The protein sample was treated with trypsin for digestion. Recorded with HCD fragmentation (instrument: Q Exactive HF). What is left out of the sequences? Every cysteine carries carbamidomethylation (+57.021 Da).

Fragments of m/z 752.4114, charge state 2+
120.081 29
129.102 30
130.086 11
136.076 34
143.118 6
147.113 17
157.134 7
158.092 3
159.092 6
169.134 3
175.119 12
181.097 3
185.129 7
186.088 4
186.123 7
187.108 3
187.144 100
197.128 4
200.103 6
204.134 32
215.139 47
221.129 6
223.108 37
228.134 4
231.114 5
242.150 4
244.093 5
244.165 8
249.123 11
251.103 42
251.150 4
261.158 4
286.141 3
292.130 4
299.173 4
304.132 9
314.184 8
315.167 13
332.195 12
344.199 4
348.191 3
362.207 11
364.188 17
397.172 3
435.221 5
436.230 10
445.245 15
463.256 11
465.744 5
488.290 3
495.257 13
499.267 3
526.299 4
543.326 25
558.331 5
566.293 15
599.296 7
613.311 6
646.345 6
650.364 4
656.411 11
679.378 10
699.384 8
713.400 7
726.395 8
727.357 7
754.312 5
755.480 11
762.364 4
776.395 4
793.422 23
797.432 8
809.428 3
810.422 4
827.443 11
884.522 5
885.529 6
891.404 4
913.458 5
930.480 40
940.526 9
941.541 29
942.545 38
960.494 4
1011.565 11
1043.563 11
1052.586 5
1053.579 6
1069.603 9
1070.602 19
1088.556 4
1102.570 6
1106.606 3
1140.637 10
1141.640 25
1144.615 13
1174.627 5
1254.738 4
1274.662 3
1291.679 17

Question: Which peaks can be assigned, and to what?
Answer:
ion	m/z
b2	251.10
a2	223.11
Imm-Y	136.08
y9	941.54
y5	543.33
b3	364.19
y1	175.12
y6	656.41
y7	755.48
y11	1140.64
y10	1069.60
y8	884.52
b4	435.22
y5-17	526.30
int. YIA	348.19
int. GEV	286.14
y1-17	158.09

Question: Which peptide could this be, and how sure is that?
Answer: SYIAQGEVLPVATR (0.99)

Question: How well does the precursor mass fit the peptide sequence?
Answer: Calculated m/z 752.4119 implies an error of -0.7 ppm.

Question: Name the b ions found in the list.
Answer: b2, b3 and b4.